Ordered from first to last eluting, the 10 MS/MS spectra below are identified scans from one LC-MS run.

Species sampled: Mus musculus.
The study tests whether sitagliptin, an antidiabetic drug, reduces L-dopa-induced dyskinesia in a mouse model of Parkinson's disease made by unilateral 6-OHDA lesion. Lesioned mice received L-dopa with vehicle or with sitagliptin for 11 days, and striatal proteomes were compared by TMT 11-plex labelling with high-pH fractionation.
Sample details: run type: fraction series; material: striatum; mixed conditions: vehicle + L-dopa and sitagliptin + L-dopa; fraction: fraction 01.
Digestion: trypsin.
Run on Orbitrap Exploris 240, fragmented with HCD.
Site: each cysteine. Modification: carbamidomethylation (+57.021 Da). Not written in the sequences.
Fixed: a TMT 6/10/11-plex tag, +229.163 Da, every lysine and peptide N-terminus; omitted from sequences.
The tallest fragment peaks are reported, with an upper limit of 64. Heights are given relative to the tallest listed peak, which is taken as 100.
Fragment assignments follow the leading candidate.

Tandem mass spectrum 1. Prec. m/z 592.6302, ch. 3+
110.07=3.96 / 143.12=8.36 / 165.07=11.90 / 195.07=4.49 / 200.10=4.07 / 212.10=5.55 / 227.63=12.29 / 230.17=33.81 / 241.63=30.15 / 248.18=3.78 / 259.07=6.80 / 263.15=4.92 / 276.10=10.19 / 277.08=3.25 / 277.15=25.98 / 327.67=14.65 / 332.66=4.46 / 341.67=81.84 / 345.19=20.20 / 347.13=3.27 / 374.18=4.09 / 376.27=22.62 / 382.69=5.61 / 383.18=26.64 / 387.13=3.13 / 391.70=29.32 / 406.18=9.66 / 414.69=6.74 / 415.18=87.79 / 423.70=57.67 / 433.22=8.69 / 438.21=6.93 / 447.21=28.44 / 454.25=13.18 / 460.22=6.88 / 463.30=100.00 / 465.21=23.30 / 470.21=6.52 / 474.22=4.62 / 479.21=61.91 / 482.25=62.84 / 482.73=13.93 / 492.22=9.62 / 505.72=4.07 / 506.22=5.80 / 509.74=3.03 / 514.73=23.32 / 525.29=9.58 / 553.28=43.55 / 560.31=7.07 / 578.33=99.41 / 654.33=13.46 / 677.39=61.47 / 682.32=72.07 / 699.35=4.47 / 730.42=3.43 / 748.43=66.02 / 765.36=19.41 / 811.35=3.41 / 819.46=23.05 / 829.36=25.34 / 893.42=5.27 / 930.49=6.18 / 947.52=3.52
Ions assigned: y1 (376.27) | y2 (463.30) | y3 (578.33) | y4 (677.39) | y5 (748.43) | y6 (819.46) | y7 (947.52) | b1 (345.19) | b2 (482.25) | b2++ (241.63) | b3 (553.28) | b3++ (277.15) | b4 (682.32) | b4++ (341.67) | b5 (829.36) | b5++ (415.18) | b6++ (479.21) | b7++ (514.73) | y3-H2O (560.31) | y5-H2O (730.42) | y7-NH3 (930.49) | b4-H2O++ (332.66) | b5-CH4SO (765.36) | b5-H2O (811.35) | b5-H2O++ (406.18) | b6-CH4SO (893.42) | b6-H2O++ (470.21) | b7-H2O++ (505.72) | b7-NH3++ (506.22) | a2 (454.25) | a3 (525.29) | a4 (654.33) | QA internal (200.10) | EM[Oxidation]-H2O internal (259.07) | M[Oxidation]Q internal (276.10) | EM[Oxidation] internal (277.08) | M[Oxidation]QA internal (347.13) | Imm-H (110.07) | whole tag (230.17)
Likeliest peptide: DHAEM[Oxidation]QAAVDSK
Confidence in the match: firm, 99%

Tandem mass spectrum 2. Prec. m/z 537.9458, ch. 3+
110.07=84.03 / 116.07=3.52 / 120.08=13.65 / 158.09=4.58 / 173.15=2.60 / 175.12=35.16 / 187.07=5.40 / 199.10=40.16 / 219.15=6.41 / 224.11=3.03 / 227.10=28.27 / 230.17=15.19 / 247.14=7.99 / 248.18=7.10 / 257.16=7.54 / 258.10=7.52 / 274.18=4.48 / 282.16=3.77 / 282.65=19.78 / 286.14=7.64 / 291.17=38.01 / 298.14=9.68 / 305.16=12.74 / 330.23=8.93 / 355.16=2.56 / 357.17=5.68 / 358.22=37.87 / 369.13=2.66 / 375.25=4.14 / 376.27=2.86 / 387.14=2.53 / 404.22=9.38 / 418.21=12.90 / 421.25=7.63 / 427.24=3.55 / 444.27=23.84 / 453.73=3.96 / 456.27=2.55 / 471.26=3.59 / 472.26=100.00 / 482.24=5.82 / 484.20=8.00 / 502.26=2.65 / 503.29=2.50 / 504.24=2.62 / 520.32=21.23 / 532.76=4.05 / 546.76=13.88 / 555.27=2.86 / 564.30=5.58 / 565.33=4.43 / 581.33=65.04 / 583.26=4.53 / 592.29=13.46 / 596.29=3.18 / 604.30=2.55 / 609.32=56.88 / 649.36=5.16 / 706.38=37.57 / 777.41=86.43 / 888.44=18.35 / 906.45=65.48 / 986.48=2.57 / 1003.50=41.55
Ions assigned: y1 (175.12) | y2 (274.18) | y3 (421.25) | y4 (520.32) | y5 (649.36) | y7 (777.41) | y9 (1003.50) | y9++ (502.26) | b1 (358.22) | b2 (472.26) | b3 (609.32) | b3++ (305.16) | b4 (706.38) | b5++ (418.21) | b6 (906.45) | b6++ (453.73) | b7++ (482.24) | b8++ (546.76) | b9++ (596.29) | y1-NH3 (158.09) | y2-NH3 (257.16) | y3-NH3 (404.22) | y4-NH3 (503.29) | y9-NH3 (986.48) | b3-NH3 (592.29) | b6-H2O (888.44) | a1 (330.23) | a2 (444.27) | a3 (581.33) | GE internal (187.07) | PE-CO internal (199.10) | VF-CO internal (219.15) | PE internal (227.10) | VF internal (247.14) | EAG internal (258.10) | GEV internal (286.14) | PEA internal (298.14) | PEAG internal (355.16) | AGEV internal (357.17) | EAGE internal (387.14) | PEAGE internal (484.20) | PEAGEV internal (583.26) | Imm-H (110.07) | Imm-F (120.08) | whole tag (230.17)
Likeliest peptide: QNHPEAGEVFVR
Confidence in the match: firm, 99%

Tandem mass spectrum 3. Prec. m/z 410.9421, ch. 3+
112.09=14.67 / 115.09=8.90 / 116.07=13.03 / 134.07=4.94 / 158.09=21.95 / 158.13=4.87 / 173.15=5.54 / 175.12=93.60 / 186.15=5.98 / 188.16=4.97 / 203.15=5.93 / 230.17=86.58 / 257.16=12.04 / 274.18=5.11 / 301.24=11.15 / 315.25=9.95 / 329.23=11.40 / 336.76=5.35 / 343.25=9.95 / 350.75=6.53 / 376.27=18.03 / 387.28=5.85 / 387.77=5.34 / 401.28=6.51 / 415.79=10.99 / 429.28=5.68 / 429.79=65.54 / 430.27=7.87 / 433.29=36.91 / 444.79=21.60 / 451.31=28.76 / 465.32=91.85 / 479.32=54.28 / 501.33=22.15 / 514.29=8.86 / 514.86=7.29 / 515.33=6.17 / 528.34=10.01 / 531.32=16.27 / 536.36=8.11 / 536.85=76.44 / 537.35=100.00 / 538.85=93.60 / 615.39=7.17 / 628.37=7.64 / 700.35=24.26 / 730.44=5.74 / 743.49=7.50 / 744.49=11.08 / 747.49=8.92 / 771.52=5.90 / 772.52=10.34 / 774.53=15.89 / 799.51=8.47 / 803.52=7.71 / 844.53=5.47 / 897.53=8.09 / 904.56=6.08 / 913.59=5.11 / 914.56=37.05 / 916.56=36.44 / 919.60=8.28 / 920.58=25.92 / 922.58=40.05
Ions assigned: y1 (175.12) | y2 (274.18) | y4 (430.27) | y5 (531.32) | y6++ (444.79) | b1 (343.25) | b2++ (350.75) | b3++ (401.28) | b4++ (429.79) | b5++ (479.32) | y1-NH3 (158.09) | y2-NH3 (257.16) | y5-NH3 (514.29) | a1 (315.25) | KTGV internal (615.39) | Imm-R-NH3 (112.09) | whole tag (230.17)
Likeliest peptide: IKTGVVR
Confidence in the match: firm, 99%

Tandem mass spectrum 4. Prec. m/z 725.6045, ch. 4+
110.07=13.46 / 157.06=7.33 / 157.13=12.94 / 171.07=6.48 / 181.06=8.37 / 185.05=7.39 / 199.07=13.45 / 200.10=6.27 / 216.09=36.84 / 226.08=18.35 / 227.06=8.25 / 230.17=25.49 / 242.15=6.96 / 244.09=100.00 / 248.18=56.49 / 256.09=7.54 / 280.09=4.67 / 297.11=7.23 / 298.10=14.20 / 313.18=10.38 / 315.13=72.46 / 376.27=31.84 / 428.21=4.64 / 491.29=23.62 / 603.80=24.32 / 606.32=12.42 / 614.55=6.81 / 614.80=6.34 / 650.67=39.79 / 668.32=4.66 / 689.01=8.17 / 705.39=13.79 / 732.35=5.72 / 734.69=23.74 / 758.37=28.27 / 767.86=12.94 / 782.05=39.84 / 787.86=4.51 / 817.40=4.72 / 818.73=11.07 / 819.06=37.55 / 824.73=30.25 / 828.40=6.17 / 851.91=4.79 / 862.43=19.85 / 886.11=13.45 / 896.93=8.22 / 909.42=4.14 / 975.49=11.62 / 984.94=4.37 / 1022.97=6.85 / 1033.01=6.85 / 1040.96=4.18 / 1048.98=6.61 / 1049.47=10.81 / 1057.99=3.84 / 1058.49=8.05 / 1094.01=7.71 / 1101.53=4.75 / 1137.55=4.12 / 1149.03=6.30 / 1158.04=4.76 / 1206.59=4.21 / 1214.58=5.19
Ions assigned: y1 (376.27) | y2 (491.29) | y3 (606.32) | y4 (705.39) | y8 (1206.59) | y8++ (603.80) | y9++ (668.32) | y10++ (732.35) | y11++ (767.86) | y12++ (817.40) | y17++ (1057.99) | y13-H2O++ (851.91) | y14-H2O++ (909.42) | y17-H2O++ (1048.98) | y17-NH3++ (1049.47) | Imm-H (110.07) | whole tag (230.17) | y17++ M+1 (1058.49)
Likeliest peptide: NEAIQAAHDSVAQEGQCRVDDK
Confidence in the match: good, 90%

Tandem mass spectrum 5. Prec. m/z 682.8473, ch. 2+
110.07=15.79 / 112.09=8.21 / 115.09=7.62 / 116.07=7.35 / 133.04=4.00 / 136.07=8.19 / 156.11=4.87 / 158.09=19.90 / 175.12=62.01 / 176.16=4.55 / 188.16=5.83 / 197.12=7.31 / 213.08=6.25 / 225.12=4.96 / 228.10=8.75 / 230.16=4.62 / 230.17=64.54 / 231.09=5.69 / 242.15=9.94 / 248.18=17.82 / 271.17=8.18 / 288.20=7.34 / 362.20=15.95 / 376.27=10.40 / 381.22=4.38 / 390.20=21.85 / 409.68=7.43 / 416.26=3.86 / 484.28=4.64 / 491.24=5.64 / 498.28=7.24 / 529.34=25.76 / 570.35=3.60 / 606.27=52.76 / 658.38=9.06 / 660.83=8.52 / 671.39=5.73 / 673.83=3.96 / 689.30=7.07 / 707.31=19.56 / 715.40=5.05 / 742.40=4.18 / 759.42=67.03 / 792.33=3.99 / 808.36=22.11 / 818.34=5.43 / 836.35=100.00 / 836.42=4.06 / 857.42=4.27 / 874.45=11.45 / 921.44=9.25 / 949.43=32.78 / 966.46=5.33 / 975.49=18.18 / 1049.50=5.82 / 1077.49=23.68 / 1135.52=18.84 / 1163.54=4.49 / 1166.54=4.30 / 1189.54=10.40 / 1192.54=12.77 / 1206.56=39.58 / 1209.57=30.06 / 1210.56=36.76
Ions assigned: y1 (175.12) | y2 (288.20) | y3 (416.26) | y4 (529.34) | y5 (658.38) | y6 (759.42) | y7 (874.45) | y8 (975.49) | b1 (390.20) | b2 (491.24) | b3 (606.27) | b4 (707.31) | b5 (836.35) | b6 (949.43) | b7 (1077.49) | y1-NH3 (158.09) | y2-NH3 (271.17) | y6-NH3 (742.40) | y7-NH3 (857.42) | b4-H2O (689.30) | b5-H2O (818.34) | a1 (362.20) | a5 (808.36) | a6 (921.44) | a7 (1049.50) | p-H2O++ (673.83) | TE-H2O internal (213.08) | TE internal (231.09) | LQ internal (242.15) | Imm-R-NH3 (112.09) | Imm-C(cam) (133.04) | whole tag (230.17)
Likeliest peptide: CTDTELQLR
Confidence in the match: firm, 99%

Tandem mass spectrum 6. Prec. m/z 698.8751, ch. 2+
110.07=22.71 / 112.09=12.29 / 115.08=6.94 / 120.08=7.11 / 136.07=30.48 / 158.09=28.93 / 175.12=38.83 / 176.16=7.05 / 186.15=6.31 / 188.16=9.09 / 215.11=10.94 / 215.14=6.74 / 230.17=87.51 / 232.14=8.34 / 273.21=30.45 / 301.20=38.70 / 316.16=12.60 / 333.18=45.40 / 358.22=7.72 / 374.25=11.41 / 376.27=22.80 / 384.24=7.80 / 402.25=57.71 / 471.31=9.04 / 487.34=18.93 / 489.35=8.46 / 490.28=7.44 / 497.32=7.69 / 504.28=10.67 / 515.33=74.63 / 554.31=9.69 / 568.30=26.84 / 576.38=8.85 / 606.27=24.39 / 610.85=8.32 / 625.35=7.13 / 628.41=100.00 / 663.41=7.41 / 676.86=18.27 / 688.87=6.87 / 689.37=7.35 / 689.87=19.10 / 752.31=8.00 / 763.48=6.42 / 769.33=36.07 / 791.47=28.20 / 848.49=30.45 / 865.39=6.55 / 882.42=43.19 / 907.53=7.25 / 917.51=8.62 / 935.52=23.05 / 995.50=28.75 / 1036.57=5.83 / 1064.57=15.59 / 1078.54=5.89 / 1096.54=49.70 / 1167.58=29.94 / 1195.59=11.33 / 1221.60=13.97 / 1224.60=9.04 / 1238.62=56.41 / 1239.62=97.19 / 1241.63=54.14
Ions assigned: y1 (175.12) | y2 (232.14) | y3 (333.18) | y6 (606.27) | y7 (769.33) | y8 (882.42) | y9 (995.50) | y10 (1096.54) | b1 (301.20) | b2 (402.25) | b3 (515.33) | b4 (628.41) | b5 (791.47) | b6 (848.49) | b7 (935.52) | b8 (1064.57) | y1-NH3 (158.09) | y2-NH3 (215.11) | y3-NH3 (316.16) | y7-NH3 (752.31) | y8-NH3 (865.39) | y10-H2O (1078.54) | b2-H2O (384.24) | b3-H2O (497.32) | b7-H2O (917.51) | a1 (273.21) | a2 (374.25) | a3 (487.34) | a5 (763.48) | a7 (907.53) | a8 (1036.57) | p-H2O++ (689.87) | TI internal (215.14) | Imm-R-NH3 (112.09) | Imm-Y (136.07) | whole tag (230.17)
Likeliest peptide: ATILYGSETGR
Confidence in the match: firm, 99%

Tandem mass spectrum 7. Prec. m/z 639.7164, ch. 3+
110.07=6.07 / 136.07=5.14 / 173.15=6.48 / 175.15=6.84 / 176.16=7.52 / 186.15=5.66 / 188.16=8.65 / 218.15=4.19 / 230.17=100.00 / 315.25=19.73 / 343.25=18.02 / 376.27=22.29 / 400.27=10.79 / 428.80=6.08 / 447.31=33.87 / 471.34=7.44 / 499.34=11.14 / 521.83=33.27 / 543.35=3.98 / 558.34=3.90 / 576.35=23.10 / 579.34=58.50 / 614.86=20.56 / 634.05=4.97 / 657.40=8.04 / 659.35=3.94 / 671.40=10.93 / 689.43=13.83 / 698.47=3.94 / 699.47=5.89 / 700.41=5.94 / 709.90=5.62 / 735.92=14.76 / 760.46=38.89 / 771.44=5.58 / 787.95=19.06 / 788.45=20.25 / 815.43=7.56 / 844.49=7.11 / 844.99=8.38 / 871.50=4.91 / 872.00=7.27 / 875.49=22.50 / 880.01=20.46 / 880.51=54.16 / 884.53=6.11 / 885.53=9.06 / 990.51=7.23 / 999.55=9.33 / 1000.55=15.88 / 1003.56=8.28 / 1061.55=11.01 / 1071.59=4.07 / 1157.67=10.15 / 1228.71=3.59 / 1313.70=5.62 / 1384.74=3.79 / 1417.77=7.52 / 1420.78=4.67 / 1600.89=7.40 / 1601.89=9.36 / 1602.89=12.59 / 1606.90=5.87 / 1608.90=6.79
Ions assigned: y1 (376.27) | y2 (447.31) | y3 (576.35) | y4 (689.43) | y5 (760.46) | y6 (875.49) | y7 (990.51) | y8 (1061.55) | y9++ (709.90) | y11++ (787.95) | b1 (343.25) | b2 (400.27) | b3 (499.34) | b4++ (428.80) | b6++ (521.83) | b7 (1157.67) | b7++ (579.34) | b8 (1228.71) | b8++ (614.86) | b9++ (671.40) | b10++ (735.92) | b11++ (771.44) | y3-H2O (558.34) | a1 (315.25) | a3 (471.34) | p-NH3+++ (634.05) | KADD internal (659.35) | whole tag (230.17) | y11++ M+1 (788.45)
Likeliest peptide: IGVKADDALEAK
Confidence in the match: firm, 99%

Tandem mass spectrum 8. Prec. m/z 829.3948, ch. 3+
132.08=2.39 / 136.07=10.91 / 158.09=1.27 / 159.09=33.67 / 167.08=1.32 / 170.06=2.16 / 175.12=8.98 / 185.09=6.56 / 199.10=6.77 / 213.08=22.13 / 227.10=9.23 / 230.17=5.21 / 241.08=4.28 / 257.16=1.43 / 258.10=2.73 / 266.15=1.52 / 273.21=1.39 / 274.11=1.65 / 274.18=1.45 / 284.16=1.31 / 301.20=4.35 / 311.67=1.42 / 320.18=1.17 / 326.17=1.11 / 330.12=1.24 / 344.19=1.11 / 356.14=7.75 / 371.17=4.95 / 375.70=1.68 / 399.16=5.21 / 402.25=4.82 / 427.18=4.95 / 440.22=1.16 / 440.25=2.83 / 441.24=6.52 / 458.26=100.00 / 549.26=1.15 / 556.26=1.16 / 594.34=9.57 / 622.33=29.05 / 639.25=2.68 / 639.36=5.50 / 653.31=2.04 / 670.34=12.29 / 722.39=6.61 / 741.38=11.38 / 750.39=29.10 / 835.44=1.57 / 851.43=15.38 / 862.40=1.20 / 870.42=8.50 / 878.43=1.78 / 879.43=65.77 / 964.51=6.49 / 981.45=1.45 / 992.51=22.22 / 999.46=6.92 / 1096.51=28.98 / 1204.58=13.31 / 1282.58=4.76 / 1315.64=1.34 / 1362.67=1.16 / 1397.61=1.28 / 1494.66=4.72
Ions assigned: y1 (175.12) | y2 (274.18) | y4 (458.26) | y6 (670.34) | y7 (741.38) | y8 (870.42) | y9 (999.46) | y10 (1096.51) | y11 (1282.58) | y12 (1397.61) | y13 (1494.66) | b1 (301.20) | b2 (402.25) | b4 (622.33) | b5 (750.39) | b6 (879.43) | b7 (992.51) | b9 (1204.58) | y1-NH3 (158.09) | y2-NH3 (257.16) | y3-NH3 (344.19) | y4-H2O (440.25) | y4-NH3 (441.24) | y5-NH3 (556.26) | y6-NH3 (653.31) | y9-H2O (981.45) | b6-NH3 (862.40) | a1 (273.21) | a4 (594.34) | a5 (722.39) | a6 (851.43) | a7 (964.51) | PS-H2O internal (167.08) | PS internal (185.09) | PE-CO internal (199.10) | PD internal (213.08) | PE internal (227.10) | QE internal (258.10) | PSV-H2O internal (266.15) | PSV internal (284.16) | LPD internal (326.17) | EEA internal (330.12) | PEE internal (356.14) | PDW internal (399.16) | PEEA internal (427.18) | PEEAPD internal (639.25) | Imm-Y (136.07) | Imm-W (159.09) | whole tag (230.17)
Likeliest peptide: ATGYQELPDWPEEAPDPSVR
Confidence in the match: firm, 99%

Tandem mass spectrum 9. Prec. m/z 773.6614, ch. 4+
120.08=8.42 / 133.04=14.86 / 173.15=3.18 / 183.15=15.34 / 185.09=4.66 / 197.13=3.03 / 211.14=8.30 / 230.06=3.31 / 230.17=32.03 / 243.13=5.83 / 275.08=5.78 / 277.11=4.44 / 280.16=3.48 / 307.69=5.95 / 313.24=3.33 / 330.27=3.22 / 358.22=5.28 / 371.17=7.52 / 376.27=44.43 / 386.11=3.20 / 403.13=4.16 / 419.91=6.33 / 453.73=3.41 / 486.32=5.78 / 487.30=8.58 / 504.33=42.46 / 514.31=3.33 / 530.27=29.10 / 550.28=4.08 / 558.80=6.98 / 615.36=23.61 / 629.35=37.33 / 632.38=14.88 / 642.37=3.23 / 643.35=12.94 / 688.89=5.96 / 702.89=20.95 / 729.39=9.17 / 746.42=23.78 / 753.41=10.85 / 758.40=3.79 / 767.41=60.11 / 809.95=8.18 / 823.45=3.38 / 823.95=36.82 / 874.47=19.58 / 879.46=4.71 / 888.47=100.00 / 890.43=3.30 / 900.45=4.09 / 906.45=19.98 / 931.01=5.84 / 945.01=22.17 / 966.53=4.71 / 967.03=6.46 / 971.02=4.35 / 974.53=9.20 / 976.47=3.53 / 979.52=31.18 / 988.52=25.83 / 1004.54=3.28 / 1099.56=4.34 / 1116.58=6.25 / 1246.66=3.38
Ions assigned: y1 (376.27) | y2 (504.33) | y3 (632.38) | y4 (746.42) | y5 (906.45) | y5++ (453.73) | y7 (1116.58) | y7++ (558.80) | b1 (358.22) | b3 (530.27) | b4 (643.35) | b6 (900.45) | b7++ (629.35) | b8++ (702.89) | b9++ (767.41) | b10++ (823.95) | b11++ (888.47) | b12++ (945.01) | b13++ (988.52) | y2-H2O (486.32) | y2-NH3 (487.30) | y3-NH3 (615.36) | y4-NH3 (729.39) | y7-NH3 (1099.56) | y7-NH3++ (550.28) | b9-H2O++ (758.40) | b11-H2O++ (879.46) | b13-H2O++ (979.52) | PL-CO internal (183.15) | SP internal (185.09) | PL internal (211.14) | LE internal (243.13) | CN internal (275.08) | FE internal (277.11) | PLC internal (371.17) | CNQ internal (403.13) | Imm-F (120.08) | Imm-C(cam) (133.04) | whole tag (230.17)
Likeliest peptide: QGDLEQKFELEISPLCNQQK
Confidence in the match: firm, 99%

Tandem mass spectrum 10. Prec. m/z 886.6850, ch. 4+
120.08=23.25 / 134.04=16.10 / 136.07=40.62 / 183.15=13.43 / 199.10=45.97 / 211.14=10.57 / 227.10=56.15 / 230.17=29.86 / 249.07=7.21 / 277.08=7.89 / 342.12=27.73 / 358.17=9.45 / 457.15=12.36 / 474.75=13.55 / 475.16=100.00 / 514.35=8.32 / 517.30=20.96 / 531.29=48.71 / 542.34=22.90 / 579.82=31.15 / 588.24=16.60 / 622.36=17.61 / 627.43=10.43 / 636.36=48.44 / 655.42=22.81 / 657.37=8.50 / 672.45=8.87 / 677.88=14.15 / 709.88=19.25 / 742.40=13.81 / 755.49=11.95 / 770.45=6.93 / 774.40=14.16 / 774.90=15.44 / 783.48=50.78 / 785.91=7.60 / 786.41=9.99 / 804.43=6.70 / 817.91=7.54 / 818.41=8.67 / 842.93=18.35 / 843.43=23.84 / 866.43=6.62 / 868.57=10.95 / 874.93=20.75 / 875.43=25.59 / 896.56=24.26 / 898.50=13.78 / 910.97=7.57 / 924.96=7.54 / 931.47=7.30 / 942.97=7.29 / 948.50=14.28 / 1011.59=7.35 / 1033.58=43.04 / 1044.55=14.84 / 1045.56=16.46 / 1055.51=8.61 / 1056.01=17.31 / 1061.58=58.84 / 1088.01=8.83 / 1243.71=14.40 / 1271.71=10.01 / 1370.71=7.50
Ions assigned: y1 (134.04) | y2 (249.07) | y4 (475.16) | y5 (588.24) | y10 (1370.71) | b6 (948.50) | b6++ (474.75) | b7 (1061.58) | b7++ (531.29) | b8++ (579.82) | b9 (1271.71) | b9++ (636.36) | b10++ (709.88) | b11++ (774.40) | b12++ (817.91) | b13++ (874.93) | y4-H2O (457.15) | b6-NH3 (931.47) | b7-NH3 (1044.55) | b13-NH3++ (866.43) | a7 (1033.58) | a9 (1243.71) | LP-CO internal (183.15) | PE-CO internal (199.10) | LP internal (211.14) | PE internal (227.10) | M[Oxidation]E internal (277.08) | PED internal (342.12) | PIM[Oxidation] internal (358.17) | PSK internal (542.34) | PSKI internal (655.42) | DPSK internal (657.37) | PSKIQ internal (783.48) | PSKIQL internal (896.56) | Imm-F (120.08) | Imm-Y (136.07) | whole tag (230.17) | b11++ M+1 (774.90) | b12++ M+1 (818.41) | b13++ M+1 (875.43) | b7-NH3 M+1 (1045.56)
Likeliest peptide: YREVNGLPIM[Oxidation]ESNYFDPSKIQLPEDD
Confidence in the match: firm, 99%